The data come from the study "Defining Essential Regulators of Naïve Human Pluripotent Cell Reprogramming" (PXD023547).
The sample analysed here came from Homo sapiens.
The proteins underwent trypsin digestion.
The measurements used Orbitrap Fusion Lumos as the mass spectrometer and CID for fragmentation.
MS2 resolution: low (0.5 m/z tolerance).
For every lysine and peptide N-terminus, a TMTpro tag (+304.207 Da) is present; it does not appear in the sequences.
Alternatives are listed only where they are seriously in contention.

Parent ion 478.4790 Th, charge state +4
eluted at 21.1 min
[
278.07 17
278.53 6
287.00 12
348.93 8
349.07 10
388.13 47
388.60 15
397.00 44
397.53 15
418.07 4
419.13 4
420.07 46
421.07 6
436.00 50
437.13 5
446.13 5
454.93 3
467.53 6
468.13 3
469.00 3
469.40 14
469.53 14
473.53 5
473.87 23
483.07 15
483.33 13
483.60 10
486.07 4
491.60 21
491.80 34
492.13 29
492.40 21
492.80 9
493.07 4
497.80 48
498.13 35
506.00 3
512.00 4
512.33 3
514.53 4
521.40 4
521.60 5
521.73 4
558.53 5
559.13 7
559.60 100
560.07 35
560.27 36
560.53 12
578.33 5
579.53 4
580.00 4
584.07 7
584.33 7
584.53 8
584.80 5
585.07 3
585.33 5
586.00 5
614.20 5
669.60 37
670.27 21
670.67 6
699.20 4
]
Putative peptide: DYTYRDYGHSSSR
Match confidence: very likely, 95%
PTMs: only the fixed ones; Elemental formula: C76[13C]7H120N22[15N]2O28; Theoretical neutral mass: 1909.8879 Da; Precursor error: -0.5 ppm; Intensity explained: 35%; Cleavages seen: 5 of 12; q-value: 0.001
Peak annotations:
mz,ion
349.07,y3
436.00,y4
397.00,y7++
498.13,y12+++
420.07,b1
559.60,b6++
669.60,b8++
421.07,b1 M+1
437.13,y4 M+1